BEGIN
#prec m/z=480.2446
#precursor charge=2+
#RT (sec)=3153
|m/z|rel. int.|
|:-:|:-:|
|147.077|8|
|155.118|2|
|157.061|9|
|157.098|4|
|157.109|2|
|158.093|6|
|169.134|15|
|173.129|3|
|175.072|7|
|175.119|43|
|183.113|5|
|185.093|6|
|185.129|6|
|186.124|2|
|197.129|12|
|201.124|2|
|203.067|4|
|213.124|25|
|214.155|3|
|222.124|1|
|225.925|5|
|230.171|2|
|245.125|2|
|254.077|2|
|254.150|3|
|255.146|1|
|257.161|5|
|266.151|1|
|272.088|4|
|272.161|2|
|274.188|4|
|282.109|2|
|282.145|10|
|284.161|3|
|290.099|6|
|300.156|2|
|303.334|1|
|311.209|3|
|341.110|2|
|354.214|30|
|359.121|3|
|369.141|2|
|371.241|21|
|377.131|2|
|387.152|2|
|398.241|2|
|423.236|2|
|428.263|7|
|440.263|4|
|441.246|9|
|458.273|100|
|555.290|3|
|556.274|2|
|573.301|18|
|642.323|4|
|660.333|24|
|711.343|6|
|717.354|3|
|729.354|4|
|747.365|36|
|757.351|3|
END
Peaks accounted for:
| m/z | ion |
|---|---|
| 458.27 | y4 |
| 175.12 | y1 |
| 747.37 | y7 |
| 354.21 | y3-NH3 |
| 213.12 | b2 |
| 660.33 | y6 |
| 371.24 | y3 |
| 573.30 | y5 |
| 169.13 | internal PV-CO |
| 197.13 | internal PV |
| 282.15 | b3-H2O |
| 441.25 | y4-NH3 |
| 157.06 | internal SS-H2O |
| 147.08 | internal SS-CO |
| 175.07 | internal SS |
| 158.09 | y1-NH3 |
| 185.09 | internal SP |
| 185.13 | a2 |
| 290.10 | internal SSD |
| 257.16 | y2-NH3 |
| 183.11 | internal LS-H2O |
| 440.26 | y4-H2O |
| 272.09 | internal SSD-H2O |
| 729.35 | y7-H2O |
| 642.32 | y6-H2O |
| 203.07 | internal SD |
| 157.10 | internal SP-CO |
| 274.19 | y2 |
| 173.13 | internal LS-CO |
| 284.16 | internal SPV |
| 555.29 | y5-H2O |
| 556.27 | y5-NH3 |
| 157.11 | y1-H2O |
| 201.12 | internal LS |
| 377.13 | internal SSDS |
| 300.16 | b3 |
| 272.16 | a3 |
| 387.15 | internal SDSP |
| 266.15 | internal SPV-H2O |
Suggested sequence: [Acetyl]-GLSSDSPVR (very high)
Modifications: acetylation on the N-terminus
Formula: C39H66N12O16
Calculated mass: 958.4720 Da
Error: +2.8 ppm
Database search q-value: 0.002
Protein match: CDGSH iron-sulfur domain-containing protein 1 (Cisd1, B0K020)
Residues: 2-10
Taxon: Rattus norvegicus
Precursor neutral mass: 958.475 Da
Residues the ladder does not order: G1-L2

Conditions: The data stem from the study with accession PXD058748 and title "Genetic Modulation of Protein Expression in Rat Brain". Sample from Rattus norvegicus. The sample: material: whole brain. Proteolysis: trypsin. Acquisition details: instrument Orbitrap Fusion, fragmentation HCD.